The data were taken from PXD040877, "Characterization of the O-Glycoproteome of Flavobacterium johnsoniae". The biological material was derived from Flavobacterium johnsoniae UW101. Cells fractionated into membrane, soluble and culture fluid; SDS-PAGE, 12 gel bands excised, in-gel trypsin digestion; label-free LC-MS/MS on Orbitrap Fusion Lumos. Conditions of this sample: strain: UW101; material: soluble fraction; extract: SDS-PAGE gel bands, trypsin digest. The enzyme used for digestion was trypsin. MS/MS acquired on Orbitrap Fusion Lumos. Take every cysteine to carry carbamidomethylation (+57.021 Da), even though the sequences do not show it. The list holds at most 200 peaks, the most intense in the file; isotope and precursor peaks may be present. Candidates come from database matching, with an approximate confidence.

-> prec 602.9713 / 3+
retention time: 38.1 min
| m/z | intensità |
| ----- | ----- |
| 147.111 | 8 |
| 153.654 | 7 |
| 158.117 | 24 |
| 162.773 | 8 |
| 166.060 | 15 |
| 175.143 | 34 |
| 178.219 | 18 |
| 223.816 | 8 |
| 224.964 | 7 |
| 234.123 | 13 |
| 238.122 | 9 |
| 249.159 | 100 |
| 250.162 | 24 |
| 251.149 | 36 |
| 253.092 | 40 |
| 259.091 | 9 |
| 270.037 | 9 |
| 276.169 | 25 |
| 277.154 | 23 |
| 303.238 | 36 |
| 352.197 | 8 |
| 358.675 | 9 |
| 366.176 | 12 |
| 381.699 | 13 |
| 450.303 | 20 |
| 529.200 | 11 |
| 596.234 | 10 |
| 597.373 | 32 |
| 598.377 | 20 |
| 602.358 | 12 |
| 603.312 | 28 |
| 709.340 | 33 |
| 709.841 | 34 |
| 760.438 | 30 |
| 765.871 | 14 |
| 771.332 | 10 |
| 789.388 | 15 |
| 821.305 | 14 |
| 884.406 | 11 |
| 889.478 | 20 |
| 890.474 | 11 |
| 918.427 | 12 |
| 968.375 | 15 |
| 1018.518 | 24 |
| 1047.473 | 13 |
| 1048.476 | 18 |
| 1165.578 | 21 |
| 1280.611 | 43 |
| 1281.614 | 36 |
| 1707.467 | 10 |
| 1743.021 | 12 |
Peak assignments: 175.14 = y1 +K[+28.0313], 303.24 = y2 +K, 450.30 = y3 +F, 597.37 = y4 +F, 760.44 = y5 +Y, 889.48 = y6 +E, 1018.52 = y7 +E, 1165.58 = y8 +F, 1280.61 = y9 +D, 709.34 = y10 2+ +H, 765.87 = y11 2+ +I, 277.15 = b2 +YI, 789.39 = b6, 918.43 = b7 +E, 1047.47 = b8 +E, 158.12 = y1-NH3, 249.16 = a2, 251.15 = internal IH, 253.09 = internal HD, 259.09 = internal EE, 276.17 = internal FK, 366.18 = internal IHD, 529.20 = internal HDFE, 250.16 = a2 iso1, 598.38 = y4 iso1, 709.84 = y10 2+ iso1, 890.47 = y6 iso1, 1281.61 = y9 iso1
Putative peptide: YIIHDFEEYFFKK[+28.0313] (prob. 0.80); or YIIHDFEEYFFK[+28.0313]K (prob. 0.05)
Too few site-determining ions to place the modification firmly.
Protein: Nicotinamide phosphoribosyltransferase (Fjoh_0745, A5FLZ1)
Taxon: Flavobacterium johnsoniae
Measured neutral mass: 1805.892 Da